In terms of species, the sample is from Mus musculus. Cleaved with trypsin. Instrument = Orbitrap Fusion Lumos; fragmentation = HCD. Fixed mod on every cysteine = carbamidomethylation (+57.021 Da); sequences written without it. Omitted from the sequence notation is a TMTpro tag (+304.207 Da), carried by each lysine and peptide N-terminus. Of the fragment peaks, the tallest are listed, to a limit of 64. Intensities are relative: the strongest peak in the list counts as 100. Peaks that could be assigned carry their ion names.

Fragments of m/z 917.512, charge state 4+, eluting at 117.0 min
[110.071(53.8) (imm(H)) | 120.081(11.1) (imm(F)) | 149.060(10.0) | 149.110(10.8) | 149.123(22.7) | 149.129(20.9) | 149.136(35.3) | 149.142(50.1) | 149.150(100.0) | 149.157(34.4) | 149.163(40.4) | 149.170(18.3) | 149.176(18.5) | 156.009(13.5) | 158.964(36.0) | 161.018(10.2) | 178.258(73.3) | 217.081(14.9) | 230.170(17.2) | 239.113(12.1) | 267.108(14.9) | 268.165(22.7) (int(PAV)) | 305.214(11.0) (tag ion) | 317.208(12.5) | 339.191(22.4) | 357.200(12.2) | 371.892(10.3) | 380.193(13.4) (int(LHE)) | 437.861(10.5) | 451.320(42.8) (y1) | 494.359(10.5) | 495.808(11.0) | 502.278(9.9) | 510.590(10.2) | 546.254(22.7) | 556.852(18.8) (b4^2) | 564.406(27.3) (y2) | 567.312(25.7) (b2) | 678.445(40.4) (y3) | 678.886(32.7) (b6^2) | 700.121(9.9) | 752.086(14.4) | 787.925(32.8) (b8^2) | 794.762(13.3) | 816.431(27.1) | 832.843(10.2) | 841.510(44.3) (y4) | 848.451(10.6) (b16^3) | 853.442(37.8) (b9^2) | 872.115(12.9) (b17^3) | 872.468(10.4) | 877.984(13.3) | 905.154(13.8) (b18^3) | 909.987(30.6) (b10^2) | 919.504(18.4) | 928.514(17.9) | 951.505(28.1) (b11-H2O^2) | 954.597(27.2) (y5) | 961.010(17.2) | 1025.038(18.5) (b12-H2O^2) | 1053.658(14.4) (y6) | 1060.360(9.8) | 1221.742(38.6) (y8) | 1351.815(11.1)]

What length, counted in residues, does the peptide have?
Residue count: 23.

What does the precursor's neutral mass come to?
(m/z − 1.00728) × 4 = 3666.019 Da.

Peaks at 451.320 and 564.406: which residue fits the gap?
The difference is 113.086, which corresponds to leucine or isoleucine (L/I), residue mass 113.084.

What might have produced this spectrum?
1. FDKIEDM[Oxidation]AMLTFLHEPAVLYNLK (90%)
2. FDKIEDMAM[Oxidation]LTFLHEPAVLYNLK (5%)
These differ only in where the modification sits.

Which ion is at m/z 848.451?
m/z: 848.451 | Ion: b16^3 | Description: the first 16 residues (FDKIEDMAMLTFLHEP), charge 3+

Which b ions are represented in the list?
b2, b4, b6, b8, b9, b10, b16, b17 and b18.